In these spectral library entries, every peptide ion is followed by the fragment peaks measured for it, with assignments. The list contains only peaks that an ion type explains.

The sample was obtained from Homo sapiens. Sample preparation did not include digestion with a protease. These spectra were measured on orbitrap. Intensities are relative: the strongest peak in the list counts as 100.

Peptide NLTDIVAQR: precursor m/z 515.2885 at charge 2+
Mz 802.442 Int 100 (y7),
Mz 200.140 Int 70 (a2),
Mz 701.395 Int 40 (y6),
Mz 586.368 Int 29 (y5),
Mz 86.097 Int 29 (immonium L/I),
Mz 473.284 Int 23 (y4),
Mz 228.135 Int 21 (b2),
Mz 374.216 Int 14 (y3),
Mz 88.040 Int 12 (immonium D),
Mz 175.120 Int 9 (y1),
Mz 74.061 Int 7 (immonium T),
Mz 72.081 Int 5 (immonium V),
Mz 211.108 Int 4 (b2-NH3),
Mz 312.156 Int 3 (b3-NH3),
Mz 357.190 Int 3 (y3-NH3),
Mz 286.153 Int 3 (y2-NH3),
Mz 330.167 Int 3 (internal LTD),
Mz 785.425 Int 3 (y7-NH3),
Mz 329.184 Int 2 (b3),
Mz 303.178 Int 2 (y2),
Mz 784.434 Int 2 (y7-H2O),
Mz 444.208 Int 2 (b4)
Est. probability: 0.99